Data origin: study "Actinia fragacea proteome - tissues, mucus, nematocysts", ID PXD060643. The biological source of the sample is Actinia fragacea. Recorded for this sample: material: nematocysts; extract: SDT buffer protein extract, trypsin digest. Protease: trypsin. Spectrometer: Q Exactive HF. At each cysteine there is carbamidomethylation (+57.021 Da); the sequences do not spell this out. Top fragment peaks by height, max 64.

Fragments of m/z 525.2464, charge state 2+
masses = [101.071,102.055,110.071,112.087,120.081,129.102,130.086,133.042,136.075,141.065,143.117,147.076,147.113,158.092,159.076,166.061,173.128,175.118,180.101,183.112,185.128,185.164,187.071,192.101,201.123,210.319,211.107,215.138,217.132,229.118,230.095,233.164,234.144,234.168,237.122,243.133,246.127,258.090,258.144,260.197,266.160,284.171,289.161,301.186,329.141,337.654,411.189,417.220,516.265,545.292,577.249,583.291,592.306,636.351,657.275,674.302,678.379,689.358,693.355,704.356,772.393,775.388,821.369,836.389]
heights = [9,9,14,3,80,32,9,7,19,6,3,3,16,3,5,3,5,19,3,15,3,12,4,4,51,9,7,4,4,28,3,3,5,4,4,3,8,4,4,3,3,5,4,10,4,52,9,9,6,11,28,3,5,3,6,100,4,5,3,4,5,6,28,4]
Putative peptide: EVFPCQNR
Probability correct: 0.99
Theoretical neutral mass: 1048.4760 Da | Matched intensity: 62% | Backbone bonds with an ion: 6 of 7 | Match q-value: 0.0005 | Measured neutral mass: 1048.478 Da | Order not fixed by the main ion series: E1-V2
Matched peaks: y(1) 175.118, y(2) 289.161, y(3) 417.220, y(4) 577.249, y(5) 674.302, y(5) 2+ 337.654, y(6) 821.369, y(6) 2+ 411.189, b(2) 229.118, y(1)-NH3 158.092, y(5)-NH3 657.275, y(5)-NH3 2+ 329.141, b(2)-H2O 211.107, a(1) 102.055, a(2) 201.123, internal PC-CO 230.095, internal PC 258.090, imm. Q 101.071, imm. R-NH3 112.087, imm. F 120.081, imm. C(cam) 133.042